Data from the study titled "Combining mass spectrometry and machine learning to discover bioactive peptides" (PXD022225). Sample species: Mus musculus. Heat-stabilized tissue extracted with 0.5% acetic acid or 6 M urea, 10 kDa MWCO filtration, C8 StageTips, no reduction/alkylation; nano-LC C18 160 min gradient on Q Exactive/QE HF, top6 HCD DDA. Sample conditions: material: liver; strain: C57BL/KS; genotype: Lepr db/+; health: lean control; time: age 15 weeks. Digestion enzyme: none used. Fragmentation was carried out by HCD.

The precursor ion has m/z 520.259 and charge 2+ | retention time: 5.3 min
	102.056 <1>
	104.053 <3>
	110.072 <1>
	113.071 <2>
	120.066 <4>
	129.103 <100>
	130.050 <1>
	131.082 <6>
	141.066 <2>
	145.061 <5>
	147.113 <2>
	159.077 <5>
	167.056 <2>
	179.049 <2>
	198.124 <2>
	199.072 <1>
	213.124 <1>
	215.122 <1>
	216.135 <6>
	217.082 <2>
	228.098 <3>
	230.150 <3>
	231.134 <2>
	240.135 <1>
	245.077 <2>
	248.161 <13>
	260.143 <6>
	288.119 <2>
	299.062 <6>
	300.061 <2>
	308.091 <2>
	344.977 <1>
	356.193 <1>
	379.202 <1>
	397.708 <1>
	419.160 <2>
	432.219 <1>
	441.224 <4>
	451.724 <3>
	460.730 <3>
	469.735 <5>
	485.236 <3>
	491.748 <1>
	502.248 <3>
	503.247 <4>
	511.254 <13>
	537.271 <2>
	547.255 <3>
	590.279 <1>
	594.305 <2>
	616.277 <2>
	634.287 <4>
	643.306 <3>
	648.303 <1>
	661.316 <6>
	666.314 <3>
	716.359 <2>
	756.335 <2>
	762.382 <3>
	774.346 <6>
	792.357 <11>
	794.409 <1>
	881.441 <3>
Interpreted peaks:
m/z 120.066: y1 +T
m/z 248.161: y2 +K
m/z 379.202: y3 +M
m/z 537.271: y5 +SA
m/z 666.314: y6 +E
m/z 794.409: y7 +K
m/z 397.708: y7++
m/z 881.441: y8 +S
m/z 441.224: y8++
m/z 491.748: y9++ +T
m/z 159.077: b2 +GT
m/z 503.247: b5 +SKE
m/z 590.279: b6 +S
m/z 661.316: b7 +A
m/z 792.357: b8 +M
m/z 460.730: b9++ +K
m/z 102.056: y1-H2O
m/z 230.150: y2-H2O
m/z 231.134: y2-NH3
m/z 648.303: y6-H2O
m/z 141.066: b2-H2O
m/z 228.098: b3-H2O
m/z 356.193: b4-H2O
m/z 485.236: b5-H2O
m/z 643.306: b7-H2O
m/z 774.346: b8-H2O
m/z 451.724: b9-H2O++
m/z 131.082: a2
m/z 511.254: prec-H2O++
m/z 288.119: internal ESA
m/z 419.160: internal ESAM
m/z 104.053: M immonium
Proposed peptide: GTSKESAMKT
Posterior probability: 0.99
Other possibilities: none
Bonds covered: 9 of 9; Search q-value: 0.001; Source protein: Acyl-CoA-binding protein (Dbi, P31786); Location: 64-73; Species: Mus musculus; Observed mass: 1038.503 Da; Order not fixed by the main ion series: none